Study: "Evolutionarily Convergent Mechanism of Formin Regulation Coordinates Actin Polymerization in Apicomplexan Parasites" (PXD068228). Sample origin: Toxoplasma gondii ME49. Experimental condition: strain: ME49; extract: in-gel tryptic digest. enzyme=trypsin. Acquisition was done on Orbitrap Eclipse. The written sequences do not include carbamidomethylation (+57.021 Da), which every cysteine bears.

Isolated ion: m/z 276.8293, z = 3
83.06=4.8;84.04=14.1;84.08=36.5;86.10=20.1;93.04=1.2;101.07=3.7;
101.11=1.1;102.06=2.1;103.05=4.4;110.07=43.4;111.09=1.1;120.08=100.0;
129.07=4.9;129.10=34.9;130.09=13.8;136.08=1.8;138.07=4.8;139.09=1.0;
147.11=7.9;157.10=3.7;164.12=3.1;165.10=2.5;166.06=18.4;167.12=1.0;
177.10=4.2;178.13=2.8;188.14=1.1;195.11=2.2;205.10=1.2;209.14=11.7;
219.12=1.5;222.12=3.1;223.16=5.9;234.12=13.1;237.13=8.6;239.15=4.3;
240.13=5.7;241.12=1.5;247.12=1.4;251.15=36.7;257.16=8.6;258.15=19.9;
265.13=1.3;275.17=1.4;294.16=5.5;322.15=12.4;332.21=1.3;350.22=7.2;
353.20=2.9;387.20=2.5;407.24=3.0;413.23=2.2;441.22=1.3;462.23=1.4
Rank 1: IHVGFQK
ID confidence: 99%
Alternative assignments: none
Calculated mass: 827.4654 Da; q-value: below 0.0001; Taxon: Toxoplasma gondii; Observed mass: 827.466 Da
Fragment annotation:
imm F: 120.08
imm H: 110.07
b2: 251.15
imm K-NH3: 84.08
y1-H2O: 129.10
imm L/I: 86.10
y2-NH3: 258.15
imm Q-NH3: 84.04
y1-NH3: 130.09
int. HV-CO: 209.14
int. HV: 237.13
y2-H2O: 257.16
y1: 147.11
b3: 350.22
a2: 223.16
y4(2+): 240.13
int. HVG: 294.16
int. GF-CO: 177.10
int. VG: 157.10
imm Q: 101.07
b4: 407.24
y2: 275.17
y4-NH3: 462.23
b3-H2O: 332.21
int. HVGF: 441.22
int. GF: 205.10
imm K: 101.11